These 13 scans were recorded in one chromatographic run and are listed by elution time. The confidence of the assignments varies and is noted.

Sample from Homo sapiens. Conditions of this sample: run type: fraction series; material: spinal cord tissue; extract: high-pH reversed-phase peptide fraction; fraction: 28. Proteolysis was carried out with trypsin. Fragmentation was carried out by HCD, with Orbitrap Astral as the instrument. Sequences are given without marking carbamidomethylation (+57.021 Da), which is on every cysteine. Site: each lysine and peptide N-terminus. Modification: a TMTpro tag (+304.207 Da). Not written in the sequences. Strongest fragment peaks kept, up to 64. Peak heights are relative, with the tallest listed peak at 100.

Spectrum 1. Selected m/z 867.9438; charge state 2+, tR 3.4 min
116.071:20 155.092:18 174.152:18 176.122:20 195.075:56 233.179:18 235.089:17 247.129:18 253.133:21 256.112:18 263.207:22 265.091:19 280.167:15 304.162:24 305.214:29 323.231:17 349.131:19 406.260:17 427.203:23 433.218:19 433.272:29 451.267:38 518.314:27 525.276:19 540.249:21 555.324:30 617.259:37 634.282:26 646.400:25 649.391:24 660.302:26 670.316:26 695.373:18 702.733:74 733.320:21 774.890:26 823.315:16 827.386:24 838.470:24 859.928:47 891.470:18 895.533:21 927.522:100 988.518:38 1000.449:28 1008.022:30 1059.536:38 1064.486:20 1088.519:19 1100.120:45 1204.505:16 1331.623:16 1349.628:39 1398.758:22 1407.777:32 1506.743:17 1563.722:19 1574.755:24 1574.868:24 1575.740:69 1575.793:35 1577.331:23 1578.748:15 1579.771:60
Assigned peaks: 304.162 [y2], 634.282 [y5], 406.260 [b1], 891.470 [b5], 988.518 [b6], 617.259 [y5-NH3], 827.386 [y7-NH3], 305.214 [intact tag]
Interpretation: TELNEPLSNEER, probability 45%
Measured neutral mass: 1733.873 Da

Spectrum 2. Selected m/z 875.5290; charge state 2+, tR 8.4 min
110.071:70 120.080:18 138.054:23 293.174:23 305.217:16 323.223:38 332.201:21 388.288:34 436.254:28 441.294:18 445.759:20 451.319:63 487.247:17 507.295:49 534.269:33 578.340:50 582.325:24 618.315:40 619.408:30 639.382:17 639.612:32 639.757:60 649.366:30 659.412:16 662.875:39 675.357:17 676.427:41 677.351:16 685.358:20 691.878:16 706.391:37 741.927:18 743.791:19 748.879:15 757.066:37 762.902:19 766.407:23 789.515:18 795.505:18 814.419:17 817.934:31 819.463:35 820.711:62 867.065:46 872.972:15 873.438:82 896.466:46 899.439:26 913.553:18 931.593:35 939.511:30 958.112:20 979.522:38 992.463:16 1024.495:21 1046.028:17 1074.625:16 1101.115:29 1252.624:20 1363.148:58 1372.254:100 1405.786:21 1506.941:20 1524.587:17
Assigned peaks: 451.319 [y1], 619.408 [y3], 676.427 [y4], 789.515 [y5], 931.593 [y7], 436.254 [b1], 507.295 [b2], 578.340 [b3], 649.366 [b4], 706.391 [b5], 819.463 [b6], 1074.625 [b9], 659.412 [y4-NH3]
Interpretation: MAAAGIAAIGPAK, probability 99%
Measured neutral mass: 1749.043 Da

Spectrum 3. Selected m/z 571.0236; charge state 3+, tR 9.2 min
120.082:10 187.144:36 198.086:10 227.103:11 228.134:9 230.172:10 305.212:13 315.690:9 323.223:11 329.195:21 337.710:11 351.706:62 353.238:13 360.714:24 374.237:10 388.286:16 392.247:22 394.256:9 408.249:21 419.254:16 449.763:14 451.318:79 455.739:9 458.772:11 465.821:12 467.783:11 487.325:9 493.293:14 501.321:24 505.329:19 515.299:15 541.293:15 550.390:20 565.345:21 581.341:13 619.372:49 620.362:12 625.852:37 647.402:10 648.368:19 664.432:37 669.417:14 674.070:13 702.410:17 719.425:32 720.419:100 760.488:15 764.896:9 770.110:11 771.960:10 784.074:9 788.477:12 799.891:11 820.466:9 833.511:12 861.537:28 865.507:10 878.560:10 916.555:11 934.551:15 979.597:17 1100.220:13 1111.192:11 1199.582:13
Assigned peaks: 451.318 [y1], 550.390 [y2], 664.432 [y3], 878.560 [y5], 392.247 [b1], 505.329 [b2], 619.372 [b3], 720.419 [b4], 833.511 [b5], 934.551 [b6], 647.402 [y3-NH3], 760.488 [y4-NH3], 861.537 [y5-NH3], 702.410 [b4-H2O], 565.345 [precursor-NH3 3+], 305.212 [intact tag]
Interpretation: SLNTLTLNVK, probability 99%
Measured neutral mass: 1710.049 Da

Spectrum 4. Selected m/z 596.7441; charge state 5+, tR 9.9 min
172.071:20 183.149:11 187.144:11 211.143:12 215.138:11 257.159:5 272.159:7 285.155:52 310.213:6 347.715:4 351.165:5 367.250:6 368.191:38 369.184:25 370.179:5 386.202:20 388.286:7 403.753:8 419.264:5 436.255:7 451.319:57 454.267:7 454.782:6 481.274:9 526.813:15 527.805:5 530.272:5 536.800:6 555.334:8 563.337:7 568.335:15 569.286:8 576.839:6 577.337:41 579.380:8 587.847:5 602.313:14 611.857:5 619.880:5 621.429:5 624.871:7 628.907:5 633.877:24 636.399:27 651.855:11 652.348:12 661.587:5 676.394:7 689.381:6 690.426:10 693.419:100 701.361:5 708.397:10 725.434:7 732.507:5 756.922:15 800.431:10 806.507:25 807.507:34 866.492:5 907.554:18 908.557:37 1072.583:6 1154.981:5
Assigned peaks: 451.319 [y1], 621.429 [y3], 1072.583 [y7], 536.800 [y7 2+], 602.313 [y8 2+], 651.855 [y9 2+], 708.397 [y10 2+], 756.922 [y11 2+], 800.431 [y12 2+], 526.813 [b4 2+], 577.337 [b5 2+], 633.877 [b6 2+], 690.426 [b7 2+], 568.335 [b5-H2O 2+], 624.871 [b6-H2O 2+], 725.434 [b8-NH3 2+], 310.213 [PLV internal]
Interpretation: EKGETLLSPLVMCGPHGLK with an M+1 precursor, probability 99%
Measured neutral mass: 2978.684 Da (M+1 peak)

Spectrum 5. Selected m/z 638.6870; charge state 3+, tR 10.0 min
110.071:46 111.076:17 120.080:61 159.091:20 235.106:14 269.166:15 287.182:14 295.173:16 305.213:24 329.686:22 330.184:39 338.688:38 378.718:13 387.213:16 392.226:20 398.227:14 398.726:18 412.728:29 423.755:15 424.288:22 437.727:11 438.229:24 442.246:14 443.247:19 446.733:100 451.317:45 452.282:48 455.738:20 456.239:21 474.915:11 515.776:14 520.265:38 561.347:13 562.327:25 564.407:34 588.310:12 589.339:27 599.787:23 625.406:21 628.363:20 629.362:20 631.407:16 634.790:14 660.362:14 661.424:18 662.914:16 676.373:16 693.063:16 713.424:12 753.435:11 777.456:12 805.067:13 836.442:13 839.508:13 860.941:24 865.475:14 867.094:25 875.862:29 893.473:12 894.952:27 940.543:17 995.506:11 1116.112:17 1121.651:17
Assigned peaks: 451.317 [y1], 564.407 [y2], 452.282 [b1], 589.339 [b2], 295.173 [b2 2+], 676.373 [b3], 338.688 [b3 2+], 455.738 [b5 2+], 329.686 [b3-H2O 2+], 446.733 [b5-H2O 2+], 520.265 [b6-H2O 2+], 424.288 [a1], 561.347 [a2], 110.071 [immonium H], 120.080 [immonium F], 305.213 [intact tag], 330.184 [b3-H2O 2+ M+1], 456.239 [b5 2+ M+1]
Interpretation: FHSFSFYELK with an M+1 precursor, probability 95%
Measured neutral mass: 1913.039 Da (M+1 peak)

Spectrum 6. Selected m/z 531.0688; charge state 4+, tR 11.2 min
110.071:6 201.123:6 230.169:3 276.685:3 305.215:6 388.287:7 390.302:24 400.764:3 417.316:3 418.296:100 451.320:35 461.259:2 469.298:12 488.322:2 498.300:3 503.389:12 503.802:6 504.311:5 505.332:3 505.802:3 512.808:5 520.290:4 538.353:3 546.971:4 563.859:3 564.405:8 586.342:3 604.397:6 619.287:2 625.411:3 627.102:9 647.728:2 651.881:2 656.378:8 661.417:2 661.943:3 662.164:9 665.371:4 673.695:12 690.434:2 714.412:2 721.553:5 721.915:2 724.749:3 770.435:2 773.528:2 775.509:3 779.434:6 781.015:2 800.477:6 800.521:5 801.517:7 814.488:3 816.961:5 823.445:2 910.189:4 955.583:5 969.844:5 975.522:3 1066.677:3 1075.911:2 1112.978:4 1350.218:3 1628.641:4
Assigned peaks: 451.320 [y1], 564.405 [y2], 418.296 [b1], 505.332 [b2], 604.397 [b3], 800.521 [b5], 469.298 [b6 2+], 512.808 [b7 2+], 586.342 [b8 2+], 665.371 [b10 2+], 721.915 [b11 2+], 779.434 [b12 2+], 661.417 [y3-H2O], 503.802 [b7-H2O 2+], 656.378 [b10-H2O 2+], 770.435 [b12-H2O 2+], 390.302 [a1], 201.123 [SL internal], 110.071 [immonium H], 305.215 [intact tag]
Interpretation: ISVPVHSFASLN[Deamidated]IK, probability 95%
Measured neutral mass: 2120.246 Da

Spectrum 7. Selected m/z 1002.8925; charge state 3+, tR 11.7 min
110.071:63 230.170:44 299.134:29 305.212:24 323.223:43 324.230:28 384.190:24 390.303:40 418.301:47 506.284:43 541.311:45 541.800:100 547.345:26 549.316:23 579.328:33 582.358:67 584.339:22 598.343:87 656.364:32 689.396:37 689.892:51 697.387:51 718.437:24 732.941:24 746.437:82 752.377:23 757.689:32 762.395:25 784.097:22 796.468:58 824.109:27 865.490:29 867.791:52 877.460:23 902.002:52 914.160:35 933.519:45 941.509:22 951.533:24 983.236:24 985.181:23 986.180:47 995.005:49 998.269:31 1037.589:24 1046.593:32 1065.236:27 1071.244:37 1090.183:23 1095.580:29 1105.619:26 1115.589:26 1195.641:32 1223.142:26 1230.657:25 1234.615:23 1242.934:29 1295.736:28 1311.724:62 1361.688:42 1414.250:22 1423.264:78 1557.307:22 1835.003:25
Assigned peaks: 582.358 [y2], 697.387 [y3], 796.468 [y4], 933.519 [y5], 1046.593 [y6], 1311.724 [y8], 656.364 [y8 2+], 418.301 [b1], 547.345 [b2], 746.437 [b4], 506.284 [b6 2+], 541.800 [b7 2+], 598.343 [b8 2+], 1105.619 [b16 2+], 579.328 [y7-NH3 2+], 865.490 [b5-H2O], 689.396 [b10-H2O 2+], 689.892 [b10-NH3 2+], 390.303 [a1], 110.071 [immonium H]
Interpretation: LEAQHQALVTLWHQLHVDMK with an M+1 precursor, probability 99%
Measured neutral mass: 3005.656 Da (M+1 peak)

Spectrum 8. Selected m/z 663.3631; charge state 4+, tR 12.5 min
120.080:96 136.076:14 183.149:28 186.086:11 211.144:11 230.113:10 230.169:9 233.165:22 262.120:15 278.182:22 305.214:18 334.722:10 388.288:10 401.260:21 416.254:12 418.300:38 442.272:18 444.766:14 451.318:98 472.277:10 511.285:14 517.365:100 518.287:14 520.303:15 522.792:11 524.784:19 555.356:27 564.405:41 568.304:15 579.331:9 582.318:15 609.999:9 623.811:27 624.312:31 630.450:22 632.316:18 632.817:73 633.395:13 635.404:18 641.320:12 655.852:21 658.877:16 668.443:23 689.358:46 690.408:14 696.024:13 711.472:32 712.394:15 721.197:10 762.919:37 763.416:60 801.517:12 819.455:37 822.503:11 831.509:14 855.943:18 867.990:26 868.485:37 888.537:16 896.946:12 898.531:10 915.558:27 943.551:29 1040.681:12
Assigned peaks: 451.318 [y1], 564.405 [y2], 711.472 [y3], 442.272 [b1], 555.356 [b2], 278.182 [b2 2+], 668.443 [b3], 334.722 [b3 2+], 831.509 [b4], 416.254 [b4 2+], 888.537 [b5], 444.766 [b5 2+], 524.784 [b6 2+], 568.304 [b7 2+], 632.817 [b8 2+], 689.358 [b9 2+], 822.503 [y4-NH3], 623.811 [b8-H2O 2+], 896.946 [b13-H2O 2+], 186.086 [NA internal], 230.113 [TQ internal], 262.120 [FN internal], 120.080 [immonium F], 136.076 [immonium Y], 305.214 [intact tag], 624.312 [b8-H2O 2+ M+1]
Interpretation: HILYGCSELFNATQFIK with an M+1 precursor, probability 99%
Measured neutral mass: 2649.423 Da (M+1 peak)

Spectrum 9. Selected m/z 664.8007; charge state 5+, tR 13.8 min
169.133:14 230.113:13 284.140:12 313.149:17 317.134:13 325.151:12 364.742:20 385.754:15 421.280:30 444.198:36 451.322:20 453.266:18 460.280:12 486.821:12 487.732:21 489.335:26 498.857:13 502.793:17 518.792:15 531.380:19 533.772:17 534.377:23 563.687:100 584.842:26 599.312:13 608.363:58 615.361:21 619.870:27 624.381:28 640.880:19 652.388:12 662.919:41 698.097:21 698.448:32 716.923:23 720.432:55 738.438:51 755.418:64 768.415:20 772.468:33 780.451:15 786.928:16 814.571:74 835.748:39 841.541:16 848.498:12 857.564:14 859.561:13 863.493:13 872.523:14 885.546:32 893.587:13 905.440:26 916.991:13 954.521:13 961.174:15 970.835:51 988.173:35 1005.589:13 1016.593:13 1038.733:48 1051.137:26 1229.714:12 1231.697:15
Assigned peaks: 451.322 [y1], 498.857 [y3 2+], 534.377 [y4 2+], 662.919 [y6 2+], 698.448 [y7 2+], 563.687 [y10 3+], 531.380 [b2], 848.498 [b5], 1229.714 [b9-H2O]
Interpretation: LLTESVNSVIAQAPPVAQEALKK with an M+1 precursor, probability 55%
Measured neutral mass: 3318.967 Da (M+1 peak)

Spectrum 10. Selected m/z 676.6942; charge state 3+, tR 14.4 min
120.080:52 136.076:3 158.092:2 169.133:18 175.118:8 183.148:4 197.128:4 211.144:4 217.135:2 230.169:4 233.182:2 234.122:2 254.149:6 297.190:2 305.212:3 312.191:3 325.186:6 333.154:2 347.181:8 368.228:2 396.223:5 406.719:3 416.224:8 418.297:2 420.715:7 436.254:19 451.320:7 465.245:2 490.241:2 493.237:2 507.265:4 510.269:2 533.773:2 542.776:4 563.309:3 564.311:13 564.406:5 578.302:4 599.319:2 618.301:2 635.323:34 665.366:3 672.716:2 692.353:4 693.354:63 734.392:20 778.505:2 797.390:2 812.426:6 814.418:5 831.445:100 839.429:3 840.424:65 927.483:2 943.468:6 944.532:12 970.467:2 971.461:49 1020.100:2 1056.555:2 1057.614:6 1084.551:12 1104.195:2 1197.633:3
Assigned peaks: 175.118 [y1], 507.265 [y4], 578.302 [y5], 635.323 [y6], 734.392 [y7], 831.445 [y8], 416.224 [y8 2+], 944.532 [y9], 1057.614 [y10], 436.254 [b1], 564.311 [b2], 693.354 [b3], 840.424 [b4], 971.461 [b5], 1084.551 [b6], 1197.633 [b7], 158.092 [y1-NH3], 490.241 [y4-NH3], 618.301 [y6-NH3], 814.418 [y8-NH3], 665.366 [a3], 812.426 [a4], 943.468 [a5], 1056.555 [a6], 169.133 [PV-CO internal], 183.148 [LP-CO internal], 197.128 [PV internal], 211.144 [LP internal], 254.149 [PVG internal], 325.186 [PVGA internal], 333.154 [ANF internal], 396.223 [PVGAA internal], 510.269 [PVGAAN internal], 120.080 [immonium F], 305.212 [intact tag]
Interpretation: MQEFMILPVGAANFR, probability 99%
Measured neutral mass: 2027.061 Da

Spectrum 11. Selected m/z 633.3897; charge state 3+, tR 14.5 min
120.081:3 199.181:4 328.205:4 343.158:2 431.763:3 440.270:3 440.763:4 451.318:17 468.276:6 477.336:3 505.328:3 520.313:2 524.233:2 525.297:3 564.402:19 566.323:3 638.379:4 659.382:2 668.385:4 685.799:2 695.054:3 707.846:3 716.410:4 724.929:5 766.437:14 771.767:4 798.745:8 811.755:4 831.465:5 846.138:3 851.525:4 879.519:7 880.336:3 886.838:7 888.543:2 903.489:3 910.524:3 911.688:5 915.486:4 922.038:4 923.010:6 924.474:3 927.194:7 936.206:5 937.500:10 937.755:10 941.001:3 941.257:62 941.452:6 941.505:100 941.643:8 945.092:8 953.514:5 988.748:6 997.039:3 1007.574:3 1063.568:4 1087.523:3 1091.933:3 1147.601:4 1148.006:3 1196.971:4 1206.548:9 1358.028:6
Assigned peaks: 451.318 [y1], 564.402 [y2], 468.276 [b1], 525.297 [b2], 638.379 [b3], 766.437 [b4], 879.519 [b5], 888.543 [y5-H2O], 851.525 [a5]
Interpretation: YGLQILENVIK, probability 99%
Measured neutral mass: 1897.147 Da

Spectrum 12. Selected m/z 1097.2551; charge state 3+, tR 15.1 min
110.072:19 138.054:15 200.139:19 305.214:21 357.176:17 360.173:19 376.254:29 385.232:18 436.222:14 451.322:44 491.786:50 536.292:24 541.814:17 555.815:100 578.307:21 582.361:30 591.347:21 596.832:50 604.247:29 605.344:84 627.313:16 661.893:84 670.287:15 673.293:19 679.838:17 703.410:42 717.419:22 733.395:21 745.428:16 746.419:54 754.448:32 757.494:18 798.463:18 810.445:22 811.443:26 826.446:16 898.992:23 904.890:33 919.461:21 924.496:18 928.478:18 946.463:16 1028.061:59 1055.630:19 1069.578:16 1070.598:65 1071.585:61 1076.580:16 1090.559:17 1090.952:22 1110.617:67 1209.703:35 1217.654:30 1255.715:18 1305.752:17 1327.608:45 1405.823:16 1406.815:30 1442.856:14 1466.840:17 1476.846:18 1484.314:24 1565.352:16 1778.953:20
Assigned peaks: 451.322 [y1], 582.361 [y2], 745.428 [y3], 1070.598 [y6], 1217.654 [y7], 376.254 [b1], 754.448 [b4], 491.786 [b6 2+], 1110.617 [b7], 555.815 [b7 2+], 1209.703 [b8], 605.344 [b8 2+], 661.893 [b9 2+], 596.832 [b8-NH3 2+], 1305.752 [b9-NH3], 1405.823 [b10-H2O], 1406.815 [b10-NH3], 703.410 [b10-H2O 2+], 357.176 [LDQ internal], 110.072 [immonium H], 305.214 [intact tag]
Interpretation: AQLHLDQVLTSPFNTTFPLDYMK with an M+2 precursor, probability 50%; alternatively AQLHLDQVLTSPFN[Deamidated]TTFPLDYMK with an M+1 precursor, probability 50%
The 1 Da shift has two readings: isotope or deamidation.
Measured neutral mass: 3288.743 Da (M+2 peak)

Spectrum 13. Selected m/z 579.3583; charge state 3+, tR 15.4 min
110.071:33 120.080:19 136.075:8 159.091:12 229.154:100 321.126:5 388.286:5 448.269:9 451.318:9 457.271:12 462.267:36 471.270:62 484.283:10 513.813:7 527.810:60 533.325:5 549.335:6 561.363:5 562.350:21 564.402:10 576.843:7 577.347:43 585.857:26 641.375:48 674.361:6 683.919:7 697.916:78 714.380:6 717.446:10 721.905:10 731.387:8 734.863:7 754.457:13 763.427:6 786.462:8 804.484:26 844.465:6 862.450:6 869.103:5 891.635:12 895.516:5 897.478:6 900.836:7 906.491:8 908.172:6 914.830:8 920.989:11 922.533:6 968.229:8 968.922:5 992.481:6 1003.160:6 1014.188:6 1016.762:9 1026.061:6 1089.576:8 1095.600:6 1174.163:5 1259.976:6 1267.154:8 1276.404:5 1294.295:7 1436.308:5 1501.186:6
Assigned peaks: 229.154 [y2], 533.325 [b2], 717.446 [b4], 804.484 [b5], 471.270 [b6 2+], 527.810 [b7 2+], 577.347 [b8 2+], 641.375 [b9 2+], 697.916 [b10 2+], 754.457 [b11 2+], 786.462 [b5-H2O], 462.267 [b6-H2O 2+], 110.071 [immonium H]
Interpretation: EVLASHLVQLIPI, probability 99%
Measured neutral mass: 1735.053 Da